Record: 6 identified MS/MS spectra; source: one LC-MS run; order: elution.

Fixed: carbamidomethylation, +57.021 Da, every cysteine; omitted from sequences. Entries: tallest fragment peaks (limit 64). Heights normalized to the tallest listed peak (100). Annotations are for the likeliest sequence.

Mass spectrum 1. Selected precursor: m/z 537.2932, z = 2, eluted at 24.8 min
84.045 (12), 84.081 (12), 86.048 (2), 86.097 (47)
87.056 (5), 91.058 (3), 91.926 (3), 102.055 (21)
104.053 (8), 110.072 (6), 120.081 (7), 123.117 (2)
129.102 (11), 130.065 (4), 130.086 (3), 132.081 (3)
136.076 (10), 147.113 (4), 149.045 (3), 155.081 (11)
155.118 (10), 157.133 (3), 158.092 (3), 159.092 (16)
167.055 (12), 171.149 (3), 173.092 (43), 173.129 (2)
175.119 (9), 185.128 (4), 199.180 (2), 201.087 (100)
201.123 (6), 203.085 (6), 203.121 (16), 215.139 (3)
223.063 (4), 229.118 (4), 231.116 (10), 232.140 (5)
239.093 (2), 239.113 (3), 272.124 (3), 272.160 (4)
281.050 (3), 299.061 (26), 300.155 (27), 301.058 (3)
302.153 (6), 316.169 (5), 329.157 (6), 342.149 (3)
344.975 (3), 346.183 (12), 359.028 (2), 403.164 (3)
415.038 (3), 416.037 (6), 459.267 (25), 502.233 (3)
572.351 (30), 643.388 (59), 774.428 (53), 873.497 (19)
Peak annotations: imm. E-H2O (84.045), imm. L/I (86.097), imm. N (87.056), imm. E (102.055), imm. M (104.053), int. AL-CO (157.133), y1-NH3 (158.092), a2 (173.092), y1 (175.119), int. AL (185.128), b2 (201.087), int. EV-CO (201.123), int. MA (203.085), int. VM-CO (203.121), int. EV (229.118), int. VM (231.116), y2 (232.140), a3 (272.160), b3 (300.155), int. VMA (302.153), int. MAL (316.169), y3-NH3 (329.157), y3 (346.183), y4 (459.267), b5 (502.233), y5 (572.351), y6 (643.388), y7 (774.428), y8 (873.497)
Best candidate: AEVMALINGR (99%)
Monoisotopic mass: 1072.5699 Da
Error: +1.8 ppm
Share of listed intensity explained: 74%

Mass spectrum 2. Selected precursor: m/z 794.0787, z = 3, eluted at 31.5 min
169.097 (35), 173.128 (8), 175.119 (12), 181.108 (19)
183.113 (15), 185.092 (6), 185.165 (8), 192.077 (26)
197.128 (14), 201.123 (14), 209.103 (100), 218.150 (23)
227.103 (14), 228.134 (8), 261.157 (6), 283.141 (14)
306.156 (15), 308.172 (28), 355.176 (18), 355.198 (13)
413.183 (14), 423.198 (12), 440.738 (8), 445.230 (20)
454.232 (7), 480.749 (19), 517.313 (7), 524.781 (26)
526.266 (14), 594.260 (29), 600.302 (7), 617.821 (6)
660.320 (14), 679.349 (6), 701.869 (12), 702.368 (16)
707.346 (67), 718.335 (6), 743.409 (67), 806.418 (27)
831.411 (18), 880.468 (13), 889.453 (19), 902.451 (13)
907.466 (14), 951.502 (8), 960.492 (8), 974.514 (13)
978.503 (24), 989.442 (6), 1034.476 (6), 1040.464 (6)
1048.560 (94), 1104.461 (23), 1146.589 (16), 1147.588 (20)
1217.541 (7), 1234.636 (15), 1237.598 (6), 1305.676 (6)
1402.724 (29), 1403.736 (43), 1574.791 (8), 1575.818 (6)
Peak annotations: int. AP (169.097), a2 (181.108), y2-NH3 (201.123), b2 (209.103), y2 (218.150), int. PE (227.103), int. NL (228.134), int. PAH (306.156), b3 (308.172), int. PAW (355.176), int. PEW (413.183), b4 (423.198), y7++ (440.738), b9-H2O++ (445.230), b9++ (454.232), b10-H2O++ (480.749), y4 (517.313), y9++ (524.781), int. PEWL (526.266), b6 (594.260), y10++ (617.821), int. PAWPAH (660.320), a7 (679.349), y12++ (701.869), y12++ M+1 (702.368), b7 (707.346), int. PAHPEW (718.335), y6 (743.409), b8 (806.418), y7 (880.468), b9-H2O (889.453), b9 (907.466), y8 (951.502), b10-H2O (960.492), b10 (978.503), y9 (1048.560), b12 (1146.589), b12 M+1 (1147.588), y10 (1234.636), y11 (1305.676), y12 (1402.724), y12 M+1 (1403.736)
Best candidate: AHVDGNLVTAPAWPAHPEWLAK (99%)
Monoisotopic mass: 2379.2124 Da
Error: +0.8 ppm
Share of listed intensity explained: 80%

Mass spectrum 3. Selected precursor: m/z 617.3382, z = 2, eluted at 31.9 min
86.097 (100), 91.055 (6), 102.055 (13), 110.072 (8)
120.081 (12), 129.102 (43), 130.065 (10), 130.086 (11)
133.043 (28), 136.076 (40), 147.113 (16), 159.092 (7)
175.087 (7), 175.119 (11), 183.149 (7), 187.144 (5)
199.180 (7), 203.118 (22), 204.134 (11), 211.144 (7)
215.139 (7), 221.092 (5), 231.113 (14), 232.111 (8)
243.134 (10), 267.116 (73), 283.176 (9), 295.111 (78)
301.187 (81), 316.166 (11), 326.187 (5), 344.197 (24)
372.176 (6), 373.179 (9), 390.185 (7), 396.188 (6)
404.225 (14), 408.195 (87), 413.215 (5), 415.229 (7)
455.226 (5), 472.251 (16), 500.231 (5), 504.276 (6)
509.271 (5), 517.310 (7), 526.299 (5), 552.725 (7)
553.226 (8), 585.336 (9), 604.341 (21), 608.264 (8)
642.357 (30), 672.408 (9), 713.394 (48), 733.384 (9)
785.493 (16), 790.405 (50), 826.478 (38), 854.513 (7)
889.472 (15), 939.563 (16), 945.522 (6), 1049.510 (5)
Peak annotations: imm. L/I (86.097), imm. F (120.081), y1-H2O (129.102), y1-NH3 (130.086), y1 (147.113), y2 (204.134), b2-CH4SO (231.113), a2 (267.116), y3-H2O (283.176), b2 (295.111), y3 (301.187), b3-CH4SO (344.197), b3-H2O (390.185), b3 (408.195), y4 (415.229), y5-NH3 (455.226), y5 (472.251), y6 (585.336), y7 (642.357), y8 (713.394), y9 (826.478), y10 (939.563)
Best candidate: M[Oxidation]FLIAGLGNPGK (99%)
Monoisotopic mass: 1232.6587 Da
Error: +2.5 ppm
Share of listed intensity explained: 62%

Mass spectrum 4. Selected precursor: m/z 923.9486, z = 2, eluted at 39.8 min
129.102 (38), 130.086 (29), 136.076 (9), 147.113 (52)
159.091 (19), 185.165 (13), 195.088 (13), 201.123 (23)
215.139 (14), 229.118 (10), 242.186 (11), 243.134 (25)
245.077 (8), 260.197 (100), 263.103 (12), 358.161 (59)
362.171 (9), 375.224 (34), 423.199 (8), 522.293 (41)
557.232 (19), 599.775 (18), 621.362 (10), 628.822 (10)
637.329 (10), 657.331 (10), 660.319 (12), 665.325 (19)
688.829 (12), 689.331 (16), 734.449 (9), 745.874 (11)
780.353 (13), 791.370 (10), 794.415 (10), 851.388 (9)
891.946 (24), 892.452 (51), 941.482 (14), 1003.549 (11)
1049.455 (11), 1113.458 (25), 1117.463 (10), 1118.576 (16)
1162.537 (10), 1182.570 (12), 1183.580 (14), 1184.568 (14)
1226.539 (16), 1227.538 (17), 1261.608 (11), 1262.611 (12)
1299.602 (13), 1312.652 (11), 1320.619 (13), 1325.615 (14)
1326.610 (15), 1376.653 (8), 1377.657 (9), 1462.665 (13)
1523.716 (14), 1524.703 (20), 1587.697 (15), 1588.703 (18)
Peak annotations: y1-H2O (129.102), y1-NH3 (130.086), y1 (147.113), int. GH (195.088), int. DI-CO (201.123), a2 (215.139), int. DI (229.118), y2-H2O (242.186), b2 (243.134), int. ED (245.077), y2 (260.197), int. FD (263.103), b3 (358.161), int. VFD (362.171), y3 (375.224), int. DIGH (423.199), y4 (522.293), b10++ (557.232), y5 (621.362), a6 (637.329), y11++ (660.319), b6 (665.325), y12++ (688.829), y12++ M+1 (689.331), y6 (734.449), b7 (780.353), b8 (851.388), prec-CH4SO++ (891.946), y9-CH4SO (1003.549), b10-CH4SO (1049.455), b10 (1113.458), y10-CH4SO (1118.576), b11-CH4SO (1162.537), y10 (1182.570), y10 M+1 (1183.580), b11 (1226.539), b11 M+1 (1227.538), b12-CH4SO (1261.608), b12-CH4SO M+1 (1262.611), y12-CH4SO (1312.652), b12 (1325.615), b12 M+1 (1326.610), y12 (1376.653), y12 M+1 (1377.657), b14 (1587.697), b14 M+1 (1588.703)
Best candidate: LEDIGHDAM[Oxidation]DLVFDIK (99%)
Monoisotopic mass: 1845.8819 Da
Error: +0.4 ppm
Share of listed intensity explained: 77%

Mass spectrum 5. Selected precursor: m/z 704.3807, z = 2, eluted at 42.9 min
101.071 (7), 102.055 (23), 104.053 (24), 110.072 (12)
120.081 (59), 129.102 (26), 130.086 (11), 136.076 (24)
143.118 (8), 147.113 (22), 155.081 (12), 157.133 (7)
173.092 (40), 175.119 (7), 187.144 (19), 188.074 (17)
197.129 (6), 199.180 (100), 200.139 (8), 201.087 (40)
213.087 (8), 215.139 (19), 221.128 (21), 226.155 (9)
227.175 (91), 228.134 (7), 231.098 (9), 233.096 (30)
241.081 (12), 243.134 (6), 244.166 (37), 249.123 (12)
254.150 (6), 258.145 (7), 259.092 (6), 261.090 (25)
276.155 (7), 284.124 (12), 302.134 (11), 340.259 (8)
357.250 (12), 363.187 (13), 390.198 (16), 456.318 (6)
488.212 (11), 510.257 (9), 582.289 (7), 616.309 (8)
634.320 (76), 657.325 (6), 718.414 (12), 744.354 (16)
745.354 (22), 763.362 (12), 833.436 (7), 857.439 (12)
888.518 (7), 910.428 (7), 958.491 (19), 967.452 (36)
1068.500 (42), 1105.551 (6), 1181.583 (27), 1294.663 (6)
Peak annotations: imm. E (102.055), imm. F (120.081), y1-H2O (129.102), y1-NH3 (130.086), y1 (147.113), int. LT-CO (187.144), int. LT-H2O (197.129), a2 (199.180), int. LT (215.139), b2 (227.175), y2-H2O (258.145), y2 (276.155), b3 (340.259), y4 (390.198), int. PFGGE (488.212), y11-H2O++ (582.289), y6-H2O (616.309), y6 (634.320), y7-H2O (745.354), y7 (763.362), y8 (910.428), y9 (967.452), y10 (1068.500), y11 (1181.583), y12 (1294.663)
Best candidate: ILLTGFEPFGGEK (99%)
Monoisotopic mass: 1406.7446 Da
Error: +1.6 ppm
Share of listed intensity explained: 55%

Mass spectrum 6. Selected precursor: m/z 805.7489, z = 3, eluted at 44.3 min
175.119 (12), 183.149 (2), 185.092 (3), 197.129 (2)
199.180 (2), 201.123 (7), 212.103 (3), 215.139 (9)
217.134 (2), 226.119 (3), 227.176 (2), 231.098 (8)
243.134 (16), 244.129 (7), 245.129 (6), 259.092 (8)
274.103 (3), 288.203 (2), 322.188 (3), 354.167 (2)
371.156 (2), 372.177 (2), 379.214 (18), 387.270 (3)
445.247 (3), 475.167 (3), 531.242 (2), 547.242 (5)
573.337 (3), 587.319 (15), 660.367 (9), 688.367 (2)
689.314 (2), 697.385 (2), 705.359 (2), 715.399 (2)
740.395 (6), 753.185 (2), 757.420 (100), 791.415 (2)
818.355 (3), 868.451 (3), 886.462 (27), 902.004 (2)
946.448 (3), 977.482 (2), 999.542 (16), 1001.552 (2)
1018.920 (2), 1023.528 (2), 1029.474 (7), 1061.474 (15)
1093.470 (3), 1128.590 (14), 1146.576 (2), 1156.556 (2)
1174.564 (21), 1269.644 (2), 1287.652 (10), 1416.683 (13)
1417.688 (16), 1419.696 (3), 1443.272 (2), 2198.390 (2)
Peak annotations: y1 (175.119), int. PS (185.092), int. LL-CO (199.180), int. VT (201.123), int. LE-CO (215.139), int. PF-CO (217.134), b2-H2O (226.119), int. LL (227.176), int. TE (231.098), int. LE (243.134), b2 (244.129), int. PF (245.129), int. EE (259.092), int. SGE (274.103), y2 (288.203), int. EIE-H2O (354.167), int. EPSG (371.156), int. EIE (372.177), y7++ (379.214), y3 (387.270), int. PFVT (445.247), int. TEED (475.167), b9++ (531.242), y5 (573.337), b5 (587.319), y6 (660.367), b6 (688.367), y7-NH3 (740.395), y7 (757.420), y8-H2O (868.451), y8 (886.462), b8 (946.448), y9 (999.542), b9 (1061.474), y10 (1128.590), b10-H2O (1156.556), b10 (1174.564), b11-H2O (1269.644), b11 (1287.652), b12 (1416.683), b12 M+1 (1417.688)
Best candidate: KDPFVTEEDLLEIEPSGEVLR (99%)
Monoisotopic mass: 2414.2217 Da
Error: +1.3 ppm
Share of listed intensity explained: 87%

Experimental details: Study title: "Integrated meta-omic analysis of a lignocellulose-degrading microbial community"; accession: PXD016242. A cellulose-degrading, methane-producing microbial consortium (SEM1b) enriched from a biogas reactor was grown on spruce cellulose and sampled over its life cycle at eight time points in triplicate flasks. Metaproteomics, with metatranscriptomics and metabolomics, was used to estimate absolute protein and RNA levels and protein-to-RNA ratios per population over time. Experimental condition: organism: SEM1b microbial consortium (Ruminiclostridium thermocellum, Coprothermobacter proteolyticus, Methanothermobacter thermautotrophicus and others); material: cells from culture; medium: spruce cellulose medium; time: 13 h. Digestion: trypsin. Mass spectrometer: Q Exactive. Fragmentation method: HCD.